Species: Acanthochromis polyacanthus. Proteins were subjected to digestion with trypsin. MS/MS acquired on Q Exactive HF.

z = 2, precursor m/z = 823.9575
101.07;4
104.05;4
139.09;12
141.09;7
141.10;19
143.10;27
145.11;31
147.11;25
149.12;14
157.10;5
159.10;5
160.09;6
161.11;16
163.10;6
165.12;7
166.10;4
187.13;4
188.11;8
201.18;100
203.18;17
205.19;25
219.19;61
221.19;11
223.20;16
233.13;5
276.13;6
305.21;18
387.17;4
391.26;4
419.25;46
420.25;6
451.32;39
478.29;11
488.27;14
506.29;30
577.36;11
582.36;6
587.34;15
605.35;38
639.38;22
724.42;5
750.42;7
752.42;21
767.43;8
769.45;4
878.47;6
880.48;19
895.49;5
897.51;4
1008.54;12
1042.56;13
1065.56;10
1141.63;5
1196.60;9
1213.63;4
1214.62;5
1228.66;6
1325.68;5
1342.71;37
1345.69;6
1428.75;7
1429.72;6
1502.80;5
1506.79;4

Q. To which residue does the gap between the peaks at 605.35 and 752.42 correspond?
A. A difference of 147.07 is observed; it matches phenylalanine (F), residue mass 147.07.

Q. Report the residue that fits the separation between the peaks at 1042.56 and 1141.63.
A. Gap of 99.07 observed, consistent with residue mass 99.07 for valine (V).

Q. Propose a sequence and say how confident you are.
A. [iTRAQ8plex]-NSVFQQGMK[iTRAQ8plex]
Estimated confidence: confident, 99%

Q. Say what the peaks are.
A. [(451.32, "y1"), (582.36, "y2"), (639.38, "y3"), (767.43, "y4"), (895.49, "y5"), (1042.56, "y6"), (1141.63, "y7"), (1228.66, "y8"), (419.25, "b1"), (506.29, "b2"), (605.35, "b3"), (752.42, "b4"), (880.48, "b5"), (1008.54, "b6"), (1065.56, "b7"), (1196.60, "b8"), (750.42, "y4-NH3"), (878.47, "y5-NH3"), (488.27, "b2-H2O"), (587.34, "b3-H2O"), (391.26, "a1"), (478.29, "a2"), (577.36, "a3"), (724.42, "a4"), (101.07, "Q immonium"), (104.05, "M immonium"), (305.21, "tag ion")]

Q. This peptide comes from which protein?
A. Sodium/potassium-transporting ATPase subunit alpha (A0A3Q1FJW8), residues 941 to 949 (not unique: other genes encoding it, 3).